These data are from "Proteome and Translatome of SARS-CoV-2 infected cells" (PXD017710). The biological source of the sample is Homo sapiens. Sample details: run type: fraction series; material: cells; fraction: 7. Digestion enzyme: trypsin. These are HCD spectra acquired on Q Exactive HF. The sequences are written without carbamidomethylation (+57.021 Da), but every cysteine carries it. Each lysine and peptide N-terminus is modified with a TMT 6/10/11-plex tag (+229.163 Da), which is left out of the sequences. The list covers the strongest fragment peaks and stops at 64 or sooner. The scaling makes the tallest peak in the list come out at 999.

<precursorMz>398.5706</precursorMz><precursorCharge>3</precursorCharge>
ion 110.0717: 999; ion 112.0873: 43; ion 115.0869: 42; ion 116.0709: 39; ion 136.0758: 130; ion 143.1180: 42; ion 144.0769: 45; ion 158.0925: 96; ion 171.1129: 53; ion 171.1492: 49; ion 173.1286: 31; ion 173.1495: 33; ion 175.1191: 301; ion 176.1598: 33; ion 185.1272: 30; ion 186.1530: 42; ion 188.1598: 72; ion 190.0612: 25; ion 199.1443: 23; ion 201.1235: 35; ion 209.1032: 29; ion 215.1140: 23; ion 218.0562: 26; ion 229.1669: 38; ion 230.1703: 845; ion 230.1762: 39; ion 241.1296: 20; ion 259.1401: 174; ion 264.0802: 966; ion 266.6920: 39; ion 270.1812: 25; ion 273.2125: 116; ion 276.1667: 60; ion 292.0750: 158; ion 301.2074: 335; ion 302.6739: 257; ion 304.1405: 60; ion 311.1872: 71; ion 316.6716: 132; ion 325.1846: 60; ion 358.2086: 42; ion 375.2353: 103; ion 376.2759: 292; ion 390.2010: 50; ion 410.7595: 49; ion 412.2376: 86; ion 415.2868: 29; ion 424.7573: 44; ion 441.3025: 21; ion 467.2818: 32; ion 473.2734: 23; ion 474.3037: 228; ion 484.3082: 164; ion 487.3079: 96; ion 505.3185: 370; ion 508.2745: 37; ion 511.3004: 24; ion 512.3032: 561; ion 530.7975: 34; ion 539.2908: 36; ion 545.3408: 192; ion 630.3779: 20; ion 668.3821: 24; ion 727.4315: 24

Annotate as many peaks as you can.
175.1191 -> y1 +R | 276.1667 -> y2 +T | 375.2353 -> y3 +V | 474.3037 -> y4 +V | 545.3408 -> y5 +A | 301.2074 -> b1 +A | 512.3032 -> b3 +PN | 325.1846 -> b4(2+) +H | 158.0925 -> y1-NH3 | 259.1401 -> y2-NH3 | 358.2086 -> y3-NH3 | 316.6716 -> b4-NH3(2+) | 273.2125 -> a1 | 484.3082 -> a3 | 143.1180 -> int(AV-CO) | 171.1129 -> int(AV) | 171.1492 -> int(VV-CO) | 173.1286 -> int(VT-CO) | 199.1443 -> int(VV) | 201.1235 -> int(VT) | 209.1032 -> int(HA) | 270.1812 -> int(AVV) | 110.0717 -> immonium H | 112.0873 -> immonium R-NH3 | 230.1703 -> cleaved tag

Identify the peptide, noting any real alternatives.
{"APNHAVVTR": 0.99}

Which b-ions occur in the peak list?
b1, b3 and b4.

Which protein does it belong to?
Serotransferrin (TF, P02787), residues 601 to 609.

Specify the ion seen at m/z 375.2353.
You are looking at y3 at m/z 375.2353, which corresponds to the last 3 residues (VTR), charge 1+.

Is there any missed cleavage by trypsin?
No missed cleavages.